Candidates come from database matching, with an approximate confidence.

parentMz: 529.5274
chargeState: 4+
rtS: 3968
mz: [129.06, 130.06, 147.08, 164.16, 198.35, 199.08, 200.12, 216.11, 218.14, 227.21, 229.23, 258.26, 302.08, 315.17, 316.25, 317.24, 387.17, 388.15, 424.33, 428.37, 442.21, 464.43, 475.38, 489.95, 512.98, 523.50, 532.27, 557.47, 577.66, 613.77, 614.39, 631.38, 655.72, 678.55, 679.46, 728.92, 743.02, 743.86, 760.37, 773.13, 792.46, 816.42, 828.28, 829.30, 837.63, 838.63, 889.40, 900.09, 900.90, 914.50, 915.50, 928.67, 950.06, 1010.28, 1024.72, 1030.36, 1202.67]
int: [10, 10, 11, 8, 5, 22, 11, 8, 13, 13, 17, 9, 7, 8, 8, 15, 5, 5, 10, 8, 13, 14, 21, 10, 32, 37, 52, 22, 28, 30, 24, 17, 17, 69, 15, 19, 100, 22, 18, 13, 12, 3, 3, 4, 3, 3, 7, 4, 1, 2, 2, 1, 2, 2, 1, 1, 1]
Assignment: RTPSEAERWLEEVSQVAK
Conf.: confident
Modified residues: none
Formula: C91H147N27O31
Calculated monoisotopic mass: 2114.0756 Da
Share of listed intensity explained: 55%
Bond coverage: 12 of 17
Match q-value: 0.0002
Stretches of unproven order: R1-T2, P3-S4, A6-R8, S14-Q15
Assignments:
129.06  a(1) or y(1)-H2O
130.06  y(1)-NH3 or b(2)^2
147.08  y(1)
218.14  y(2)
258.26  b(2)
317.24  y(3)
428.37  y(4)-NH3
442.21  b(4)
464.43  b(8)^2
532.27  y(5)
557.47  b(9)^2
613.77  b(10)^2
631.38  y(6)
678.55  b(11)^2
743.02  b(12)^2
760.37  y(7)
773.13  y(13)^2
792.46  b(13)^2
828.28  y(14)-H2O^2
837.63  y(14)^2
889.40  y(8)
900.09  b(15)^2

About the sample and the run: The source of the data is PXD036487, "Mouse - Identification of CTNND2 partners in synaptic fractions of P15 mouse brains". The sample derives from Mus musculus. Sample details: strain: Swiss; material: brain synaptic membrane fraction; time: postnatal day 15. The digestion used trypsin. For these measurements the instrument was Orbitrap Fusion and fragmentation was done by HCD. Fragment tolerance: 0.5 m/z.